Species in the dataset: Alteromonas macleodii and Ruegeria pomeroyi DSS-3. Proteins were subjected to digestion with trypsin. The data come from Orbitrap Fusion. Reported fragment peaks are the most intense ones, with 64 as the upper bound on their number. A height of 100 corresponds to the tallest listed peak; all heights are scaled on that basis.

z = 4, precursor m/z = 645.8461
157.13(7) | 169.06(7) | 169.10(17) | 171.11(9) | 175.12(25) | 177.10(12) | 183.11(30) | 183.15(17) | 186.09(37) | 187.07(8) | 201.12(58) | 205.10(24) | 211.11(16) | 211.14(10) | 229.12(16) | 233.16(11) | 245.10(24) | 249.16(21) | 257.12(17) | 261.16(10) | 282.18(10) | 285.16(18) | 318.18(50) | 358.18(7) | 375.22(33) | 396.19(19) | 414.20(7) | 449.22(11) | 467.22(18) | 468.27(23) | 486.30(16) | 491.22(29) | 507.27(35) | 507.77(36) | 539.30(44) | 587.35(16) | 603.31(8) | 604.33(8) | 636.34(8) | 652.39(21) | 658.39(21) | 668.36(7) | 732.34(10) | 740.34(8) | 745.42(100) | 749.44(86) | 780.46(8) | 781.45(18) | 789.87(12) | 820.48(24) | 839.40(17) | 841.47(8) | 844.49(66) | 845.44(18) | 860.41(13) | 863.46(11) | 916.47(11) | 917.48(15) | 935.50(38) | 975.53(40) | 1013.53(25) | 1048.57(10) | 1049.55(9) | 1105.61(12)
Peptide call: EVGQAVQSVHQLAQGLDAPLAGHVR
Conf.: very likely, 90%
Modified residues: none
Elemental formula: C111H182N36O35
Calculated monoisotopic mass: 2579.3568 Da
Intensity explained: 40%
Backbone bonds with an ion: 11 of 24
Protein's organism: Ruegeria pomeroyi
Measured neutral mass: 2579.355 Da
Order taken from the database: E1-V2, G3-Q4, V6-Q14, G15-L16, G22-V24
Interpreted peaks:
157.13(7) [unknown] | 169.06(7) [unknown] | 169.10(17) [unknown] | 171.11(9) [unknown] | 175.12(25) [y_1] | 177.10(12) [unknown] | 183.11(30) [unknown] | 183.15(17) [unknown] | 186.09(37) [unknown] | 187.07(8) [unknown] | 201.12(58) [a_2] | 205.10(24) [unknown] | 211.11(16) [b_2-H2O] | 211.14(10) [unknown] | 229.12(16) [b_2] | 233.16(11) [unknown] | 245.10(24) [unknown] | 249.16(21) [unknown] | 257.12(17) [internal GQA] | 261.16(10) [unknown] | 282.18(10) [internal APL] | 285.16(18) [internal VGQ] | 318.18(50) [y_6-NH3²⁺] | 358.18(7) [unknown] | 375.22(33) [y_7²⁺] | 396.19(19) [b_4-H2O] | 414.20(7) [b_4] | 449.22(11) [unknown] | 467.22(18) [b_5-H2O] | 468.27(23) [y_4] | 486.30(16) [unknown] | 491.22(29) [unknown] | 507.27(35) [unknown] | 507.77(36) [unknown] | 539.30(44) [y_5] | 587.35(16) [unknown] | 603.31(8) [unknown] | 604.33(8) [unknown] | 636.34(8) [unknown] | 652.39(21) [y_6] | 658.39(21) [unknown] | 668.36(7) [unknown] | 732.34(10) [unknown] | 740.34(8) [unknown] | 745.42(100) [unknown] | 749.44(86) [y_7] | 780.46(8) [unknown] | 781.45(18) [unknown] | 789.87(12) [unknown] | 820.48(24) [y_8] | 839.40(17) [unknown] | 841.47(8) [unknown] | 844.49(66) [unknown] | 845.44(18) [unknown] | 860.41(13) [unknown] | 863.46(11) [unknown] | 916.47(11) [b_18²⁺] | 917.48(15) [unknown] | 935.50(38) [y_9] | 975.53(40) [unknown] | 1013.53(25) [unknown] | 1048.57(10) [y_20²⁺] | 1049.55(9) [unknown] | 1105.61(12) [y_11]